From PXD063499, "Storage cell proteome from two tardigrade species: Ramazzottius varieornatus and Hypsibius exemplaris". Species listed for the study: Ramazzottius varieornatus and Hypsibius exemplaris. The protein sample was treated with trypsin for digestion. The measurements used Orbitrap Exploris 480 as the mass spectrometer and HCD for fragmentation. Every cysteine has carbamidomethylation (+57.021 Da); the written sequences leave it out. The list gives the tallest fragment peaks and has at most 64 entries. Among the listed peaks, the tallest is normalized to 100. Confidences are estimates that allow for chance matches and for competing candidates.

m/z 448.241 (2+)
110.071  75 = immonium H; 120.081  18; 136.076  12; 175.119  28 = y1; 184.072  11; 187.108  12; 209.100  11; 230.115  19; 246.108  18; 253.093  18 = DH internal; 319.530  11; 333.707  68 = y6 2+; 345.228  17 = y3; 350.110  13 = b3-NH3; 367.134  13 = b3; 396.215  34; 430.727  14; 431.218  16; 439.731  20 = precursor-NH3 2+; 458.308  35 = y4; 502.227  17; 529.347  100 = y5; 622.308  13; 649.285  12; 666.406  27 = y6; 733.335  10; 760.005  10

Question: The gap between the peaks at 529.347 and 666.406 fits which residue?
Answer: Observed 137.059, residue mass 137.059, matched to histidine (H).

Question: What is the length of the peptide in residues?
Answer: Residues: 8.

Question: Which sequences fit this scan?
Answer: NDHALAVR
Estimated probability: 99%

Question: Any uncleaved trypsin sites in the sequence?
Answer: The peptide contains none.

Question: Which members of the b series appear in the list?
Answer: b3.

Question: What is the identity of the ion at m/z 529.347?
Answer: m/z 529.347 is due to y5, that is, the last 5 residues (ALAVR), charge 1+.

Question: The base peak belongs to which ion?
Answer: Assignment for m/z 529.347: y5, i.e. the last 5 residues (ALAVR), charge 1+.